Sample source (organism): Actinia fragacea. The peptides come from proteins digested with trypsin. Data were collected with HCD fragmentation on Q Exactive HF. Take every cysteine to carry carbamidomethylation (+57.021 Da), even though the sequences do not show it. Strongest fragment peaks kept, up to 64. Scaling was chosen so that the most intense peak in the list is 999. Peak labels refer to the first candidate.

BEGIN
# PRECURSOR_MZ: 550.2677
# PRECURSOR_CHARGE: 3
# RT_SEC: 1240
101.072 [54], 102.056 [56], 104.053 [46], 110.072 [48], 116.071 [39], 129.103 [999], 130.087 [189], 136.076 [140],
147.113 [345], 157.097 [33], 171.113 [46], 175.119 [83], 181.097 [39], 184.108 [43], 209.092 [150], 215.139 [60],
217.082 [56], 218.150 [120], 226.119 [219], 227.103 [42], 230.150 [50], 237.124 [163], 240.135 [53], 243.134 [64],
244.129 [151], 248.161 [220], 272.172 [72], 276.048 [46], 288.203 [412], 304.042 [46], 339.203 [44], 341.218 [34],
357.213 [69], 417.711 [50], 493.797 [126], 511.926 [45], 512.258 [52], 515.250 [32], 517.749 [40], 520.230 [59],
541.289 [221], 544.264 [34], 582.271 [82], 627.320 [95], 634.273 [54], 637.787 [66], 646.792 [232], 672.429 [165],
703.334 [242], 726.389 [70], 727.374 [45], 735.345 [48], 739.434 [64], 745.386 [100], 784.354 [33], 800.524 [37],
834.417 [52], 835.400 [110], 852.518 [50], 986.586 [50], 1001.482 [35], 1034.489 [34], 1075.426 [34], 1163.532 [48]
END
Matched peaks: 129.103 -> y1-H2O, 147.113 -> y1, 703.334 -> y12²⁺, 646.792 -> y11²⁺, 226.119 -> b2-H2O, 130.087 -> y1-NH3, 244.129 -> b2, 218.150 -> y2, 582.271 -> y10²⁺, 357.213 -> b3, 637.787 -> y11-H2O²⁺, 102.056 -> imm(E), 512.258 -> y13³⁺ isotope, 834.417 -> y7, 417.711 -> y7²⁺, 1163.532 -> y10, 104.053 -> imm(M), 511.926 -> y13³⁺, 339.203 -> b3-H2O, 227.103 -> b2-NH3, 517.749 -> y9²⁺, 544.264 -> precursor-H2O³⁺, 1034.489 -> y9
Peptide: DKIEEAEEREAMAK (confidence 99%)
Error: +2.3 ppm
Intensity explained: 49%
Backbone bonds with an ion: 8 of 13
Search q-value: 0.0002
Residues whose order the peaks leave open: A6-E7, E8-M12